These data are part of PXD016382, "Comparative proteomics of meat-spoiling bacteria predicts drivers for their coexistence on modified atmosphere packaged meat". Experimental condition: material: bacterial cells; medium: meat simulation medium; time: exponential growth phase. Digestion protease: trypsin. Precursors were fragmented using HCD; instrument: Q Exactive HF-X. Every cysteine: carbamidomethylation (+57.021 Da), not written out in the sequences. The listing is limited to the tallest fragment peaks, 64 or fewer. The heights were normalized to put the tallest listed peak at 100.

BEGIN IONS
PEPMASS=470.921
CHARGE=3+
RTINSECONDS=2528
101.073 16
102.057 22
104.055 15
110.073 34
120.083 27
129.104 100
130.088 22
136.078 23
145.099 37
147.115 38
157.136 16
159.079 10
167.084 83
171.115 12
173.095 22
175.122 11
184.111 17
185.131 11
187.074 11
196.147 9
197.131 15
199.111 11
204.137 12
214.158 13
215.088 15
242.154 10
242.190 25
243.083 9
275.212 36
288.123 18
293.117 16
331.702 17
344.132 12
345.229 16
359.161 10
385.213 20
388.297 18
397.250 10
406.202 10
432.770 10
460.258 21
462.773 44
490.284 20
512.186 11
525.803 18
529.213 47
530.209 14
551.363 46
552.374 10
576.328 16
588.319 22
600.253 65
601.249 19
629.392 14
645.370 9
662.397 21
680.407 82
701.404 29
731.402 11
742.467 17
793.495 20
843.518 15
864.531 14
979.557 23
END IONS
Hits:
1. QMTADAIEYLKK	0.99
Mods: none; Theoretical neutral mass: 1409.7225 Da; Intensity explained: 63%; Bond coverage: 10 of 11; Protein: Uncharacterized protein (CKN69_07385, A0A2R8A3B3); Protein's organism: Carnobacterium divergens; Precursor neutral mass: 1409.741 Da; Order not shown by the fragments: Q1-M2
Annotated peaks:
  129.104 y1-H2O
  680.407 y5
  600.253 b6-H2O
  529.213 b5-H2O
  551.363 y4
  147.115 y1
  145.099 int(TA-CO)
  275.212 y2
  242.190 int(LK)
  136.078 immonium Y
  979.557 y8
  173.095 int(TA)
  102.057 immonium E
  130.088 y1-NH3
  662.397 y5-H2O
  490.284 y8++
  793.495 y6
  288.123 int(TAD)
  525.803 y9++
  388.297 y3
  331.702 y5-H2O++
  101.073 a1
  293.117 int(EY)
  157.136 int(AI-CO)
  576.328 y10++
  104.055 immonium M
  864.531 y7
  344.132 b3-NH3
  187.074 int(AD)
  185.131 int(AI)
  406.202 int(IEY)
  359.161 int(TADA)
  432.770 y7++
  159.079 int(AD-CO)
  397.250 y6++
  243.083 b2-NH3
Likely interfering peptide: QLLQDLGR (2+, m/z 471.78): y1 175.122, b2 242.154, y3 345.229, y4 460.258, y5 588.319, y6 701.404